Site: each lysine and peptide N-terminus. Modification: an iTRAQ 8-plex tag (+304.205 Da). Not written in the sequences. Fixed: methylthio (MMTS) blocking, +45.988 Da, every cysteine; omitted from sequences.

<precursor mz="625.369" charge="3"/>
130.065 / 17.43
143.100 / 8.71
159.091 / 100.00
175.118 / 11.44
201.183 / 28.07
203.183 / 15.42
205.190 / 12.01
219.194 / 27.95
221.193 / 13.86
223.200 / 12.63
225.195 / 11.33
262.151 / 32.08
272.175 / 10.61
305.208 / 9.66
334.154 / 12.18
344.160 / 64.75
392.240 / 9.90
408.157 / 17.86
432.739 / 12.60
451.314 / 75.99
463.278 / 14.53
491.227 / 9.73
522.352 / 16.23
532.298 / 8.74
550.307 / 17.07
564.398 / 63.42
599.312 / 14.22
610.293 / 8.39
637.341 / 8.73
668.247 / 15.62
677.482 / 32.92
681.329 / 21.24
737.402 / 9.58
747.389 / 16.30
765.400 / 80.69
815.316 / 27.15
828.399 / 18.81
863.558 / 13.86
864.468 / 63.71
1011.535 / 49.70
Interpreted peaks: y1 451.314 | y2 564.398 | y3 677.482 | y4 863.558 | b1 392.240 | b2 463.278 | b3 550.307 | b4 637.341 | b5 765.400 | b6 864.468 | b7 1011.535 | b3-H2O 532.298 | b5-H2O 747.389 | a5 737.402 | internal FW 334.154 | imm W 159.091 | intact tag 305.208
Top candidate: SASSQVFWLLK (confidence 99%)
Formula: C74[13C]14H140N20[15N]2O22 | Calculated mass: 1873.0923 Da

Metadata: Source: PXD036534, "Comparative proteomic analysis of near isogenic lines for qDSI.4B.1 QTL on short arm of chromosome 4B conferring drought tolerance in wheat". Species: Triticum aestivum. Conditions of this sample: strain: near-isogenic line pair qDSI.4B.1-8; material: flag leaf; time: 7 days after anthesis; fraction: 8. The peptides result from digestion with trypsin. Recorded on Q Exactive HF.